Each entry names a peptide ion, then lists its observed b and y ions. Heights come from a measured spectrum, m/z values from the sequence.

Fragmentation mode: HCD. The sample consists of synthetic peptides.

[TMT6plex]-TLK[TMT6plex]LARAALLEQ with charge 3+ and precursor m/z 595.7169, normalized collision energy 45
| 147.08 | 100 | [y1]
| 276.12 | 7 | [y2]
| 331.22 | 38 | [b1]
| 401.28 | 38 | [b3^2]
| 444.30 | 12 | [b2]
| 457.83 | 41 | [b4^2]
| 493.34 | 31 | [b5^2]
| 571.39 | 15 | [b6^2]
| 606.91 | 26 | [b7^2]
| 642.43 | 40 | [b8^2]
| 671.42 | 3 | [y10^2]
| 698.97 | 19 | [b9^2]
| 727.97 | 12 | [y11^2]
| 755.52 | 4 | [b10^2]
| 800.46 | 3 | [y7]
| 801.56 | 3 | [b3]
| 871.50 | 4 | [y8]
| 984.58 | 4 | [y9]
| 1212.82 | 4 | [b7]
| 1454.93 | 6 | [y11]

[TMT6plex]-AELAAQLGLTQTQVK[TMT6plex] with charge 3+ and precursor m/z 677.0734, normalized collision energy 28
| 352.73 | 6 | [y4^2]
| 376.28 | 100 | [y1]
| 416.76 | 3 | [y5^2]
| 467.28 | 6 | [y6^2]
| 475.34 | 79 | [y2]
| 543.33 | 9 | [b3]
| 603.40 | 56 | [y3]
| 614.37 | 26 | [b4]
| 685.41 | 21 | [b5]
| 704.45 | 62 | [y4]
| 813.47 | 56 | [b6]
| 832.51 | 24 | [y5]
| 926.55 | 29 | [b7]
| 933.56 | 26 | [y6]
| 983.57 | 38 | [b8]
| 1096.66 | 21 | [b9]
| 1103.66 | 9 | [y8]
| 1197.70 | 6 | [b10]

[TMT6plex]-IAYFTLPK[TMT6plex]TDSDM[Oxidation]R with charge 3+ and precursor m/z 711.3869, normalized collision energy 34
| 175.12 | 13 | [y1]
| 322.15 | 91 | [y2]
| 343.25 | 33 | [b1]
| 414.29 | 23 | [b2]
| 524.21 | 16 | [y4]
| 577.35 | 19 | [b3]
| 597.80 | 11 | [y8^2]
| 654.34 | 4 | [y9^2]
| 696.94 | 10 | [b8^2]
| 724.42 | 13 | [b4]
| 747.46 | 3 | [b9^2]
| 778.40 | 1 | [y11^2]
| 804.97 | 36 | [b10^2]
| 825.47 | 14 | [b5]
| 859.93 | 3 | [y12^2]
| 895.45 | 4 | [y13^2]
| 906.00 | 100 | [b12^2]
| 938.55 | 7 | [b6]
| 979.52 | 3 | [b13^2]

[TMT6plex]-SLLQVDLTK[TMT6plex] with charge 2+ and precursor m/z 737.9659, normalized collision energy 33
| 317.20 | 45 | [b1]
| 376.28 | 46 | [y1]
| 430.29 | 68 | [b2]
| 477.32 | 38 | [y2]
| 543.37 | 67 | [b3]
| 590.41 | 100 | [y3]
| 671.43 | 70 | [b4]
| 705.43 | 64 | [y4]
| 770.50 | 37 | [b5]
| 804.50 | 49 | [y5]
| 885.52 | 78 | [b6]
| 932.56 | 41 | [y6]
| 998.61 | 17 | [b7]
| 1045.65 | 29 | [y7]
| 1099.66 | 15 | [b8]
| 1158.73 | 14 | [y8]

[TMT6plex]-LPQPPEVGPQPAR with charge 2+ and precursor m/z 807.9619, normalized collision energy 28
| 175.12 | 6 | [y1]
| 343.21 | 4 | [y3]
| 343.25 | 59 | [b1]
| 440.31 | 3 | [b2]
| 475.76 | 4 | [y9^2]
| 524.28 | 25 | [y10^2]
| 568.37 | 17 | [b3]
| 625.34 | 6 | [y6]
| 636.84 | 2 | [y12^2]
| 724.41 | 12 | [y7]
| 853.45 | 2 | [y8]
| 891.51 | 4 | [b6]
| 950.51 | 12 | [y9]
| 990.58 | 3 | [b7]
| 1047.56 | 44 | [y10]
| 1175.62 | 3 | [y11]
| 1272.67 | 100 | [y12]

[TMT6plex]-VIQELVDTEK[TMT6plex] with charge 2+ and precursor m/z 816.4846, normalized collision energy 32
| 329.24 | 100 | [b1]
| 376.28 | 50 | [y1]
| 442.32 | 56 | [b2]
| 505.32 | 16 | [y2]
| 570.38 | 34 | [b3]
| 606.37 | 88 | [y3]
| 699.42 | 50 | [b4]
| 721.39 | 44 | [y4]
| 812.51 | 38 | [b5]
| 820.46 | 30 | [y5]
| 911.58 | 26 | [b6]
| 933.55 | 27 | [y6]
| 1026.60 | 44 | [b7]
| 1062.59 | 21 | [y7]
| 1127.65 | 5 | [b8]
| 1190.65 | 22 | [y8]
| 1256.69 | 9 | [b9]
| 1303.73 | 33 | [y9]

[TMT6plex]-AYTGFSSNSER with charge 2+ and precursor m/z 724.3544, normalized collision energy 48
| 175.12 | 100 | [y1]
| 301.21 | 86 | [b1]
| 304.16 | 9 | [y2]
| 391.19 | 8 | [y3]
| 464.27 | 38 | [b2]
| 505.24 | 7 | [y4]
| 565.32 | 27 | [b3]
| 592.27 | 6 | [y5]
| 622.34 | 62 | [b4]
| 679.30 | 6 | [y6]
| 769.41 | 20 | [b5]
| 826.37 | 4 | [y7]
| 856.44 | 8 | [b6]
| 883.39 | 10 | [y8]
| 984.44 | 8 | [y9]

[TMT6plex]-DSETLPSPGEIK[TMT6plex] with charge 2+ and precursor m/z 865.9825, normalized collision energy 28
| 345.20 | 27 | [b1]
| 376.28 | 44 | [y1]
| 432.23 | 8 | [b2]
| 478.78 | 3 | [y7^2]
| 489.36 | 27 | [y2]
| 535.33 | 1 | [y8^2]
| 561.27 | 28 | [b3]
| 618.40 | 3 | [y3]
| 662.32 | 47 | [b4]
| 675.42 | 4 | [y4]
| 772.48 | 46 | [y5]
| 775.40 | 100 | [b5]
| 859.51 | 10 | [y6]
| 872.46 | 4 | [b6]
| 956.56 | 90 | [y7]
| 959.49 | 17 | [b7]
| 1069.65 | 8 | [y8]
| 1170.69 | 6 | [y9]
| 1242.61 | 6 | [b10]
| 1299.74 | 1 | [y10]
| 1355.69 | 4 | [b11]
| 1386.77 | 3 | [y11]

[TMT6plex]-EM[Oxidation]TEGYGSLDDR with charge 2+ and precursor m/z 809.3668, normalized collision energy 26
| 175.12 | 43 | [y1]
| 290.15 | 100 | [y2]
| 359.21 | 10 | [b1]
| 405.17 | 3 | [y3]
| 506.25 | 3 | [b2]
| 607.30 | 2 | [b3]
| 662.31 | 4 | [y6]
| 736.34 | 14 | [b4]
| 793.36 | 4 | [b5]
| 825.37 | 2 | [y7]
| 882.40 | 15 | [y8]
| 956.42 | 6 | [b6]
| 1011.44 | 6 | [y9]
| 1013.44 | 2 | [b7]
| 1100.48 | 3 | [b8]
| 1112.49 | 4 | [y10]
| 1213.56 | 3 | [b9]
| 1259.52 | 4 | [y11]
| 1328.59 | 44 | [b10]
| 1443.61 | 18 | [b11]

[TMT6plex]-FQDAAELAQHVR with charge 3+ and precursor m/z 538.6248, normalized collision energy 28
| 175.12 | 25 | [y1]
| 206.13 | 7 | [y3^2]
| 270.16 | 5 | [y4^2]
| 274.19 | 20 | [y2]
| 305.67 | 19 | [y5^2]
| 362.22 | 31 | [y6^2]
| 377.24 | 4 | [b1]
| 411.25 | 50 | [y3]
| 426.74 | 13 | [y7^2]
| 462.26 | 9 | [y8^2]
| 497.78 | 6 | [y9^2]
| 505.30 | 5 | [b2]
| 610.34 | 100 | [y5]
| 620.32 | 62 | [b3]
| 670.84 | 8 | [b10^2]
| 691.36 | 66 | [b4]
| 720.38 | 6 | [b11^2]
| 723.43 | 51 | [y6]
| 762.40 | 51 | [b5]
| 852.47 | 32 | [y7]
| 891.44 | 88 | [b6]
| 923.51 | 12 | [y8]
| 1004.53 | 10 | [b7]
| 1075.56 | 5 | [b8]
| 1203.62 | 5 | [b9]